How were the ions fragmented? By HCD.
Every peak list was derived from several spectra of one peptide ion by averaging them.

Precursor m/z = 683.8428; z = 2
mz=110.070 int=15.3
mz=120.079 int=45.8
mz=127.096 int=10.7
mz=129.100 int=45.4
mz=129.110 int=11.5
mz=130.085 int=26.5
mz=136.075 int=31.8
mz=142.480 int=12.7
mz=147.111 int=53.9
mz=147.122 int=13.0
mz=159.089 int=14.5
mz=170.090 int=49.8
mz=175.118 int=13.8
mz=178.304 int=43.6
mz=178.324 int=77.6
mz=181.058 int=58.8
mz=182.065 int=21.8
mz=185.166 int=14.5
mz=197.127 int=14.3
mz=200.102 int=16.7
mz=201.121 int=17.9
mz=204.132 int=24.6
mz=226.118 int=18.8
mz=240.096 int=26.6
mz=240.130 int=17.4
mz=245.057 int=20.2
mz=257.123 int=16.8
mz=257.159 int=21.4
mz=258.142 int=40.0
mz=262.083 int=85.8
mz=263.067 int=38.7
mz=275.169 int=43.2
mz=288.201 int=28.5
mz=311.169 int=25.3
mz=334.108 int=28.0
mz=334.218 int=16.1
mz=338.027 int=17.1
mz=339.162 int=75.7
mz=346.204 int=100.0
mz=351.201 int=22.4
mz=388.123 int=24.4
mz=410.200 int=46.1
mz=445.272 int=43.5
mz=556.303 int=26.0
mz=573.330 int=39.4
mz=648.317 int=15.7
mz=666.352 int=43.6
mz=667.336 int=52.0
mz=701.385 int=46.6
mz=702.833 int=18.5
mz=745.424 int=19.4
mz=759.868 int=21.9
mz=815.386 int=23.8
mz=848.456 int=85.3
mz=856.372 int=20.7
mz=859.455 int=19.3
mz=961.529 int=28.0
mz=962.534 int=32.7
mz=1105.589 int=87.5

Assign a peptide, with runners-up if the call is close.
NM[+15.9949]GSLFQQVAQK, probability 99%

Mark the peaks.
147.111 is y1 | 275.169 is y2 | 346.204 is y3 | 445.272 is y4 | 573.330 is y5 | 701.385 is y6 | 351.201 is y6^2+ | 848.456 is y7 | 961.529 is y8 | 1105.589 is y10 | 262.083 is b2 | 129.100 is y1-H2O | 130.085 is y1-NH3 | 257.159 is y2-H2O | 258.142 is y2-NH3 | 556.303 is y5-NH3 | 245.057 is b2-NH3 | 388.123 is b4-H2O | 200.102 is AQ internal | 201.121 is SL internal | 257.123 is QQ internal | 120.079 is imm F | 962.534 is y8 isotope

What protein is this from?
Chaperone protein Skp (skp, P0AEU7), residues 28 to 39.

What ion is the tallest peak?
m/z 346.204 represents y3, namely the last 3 residues (AQK), charge 1+.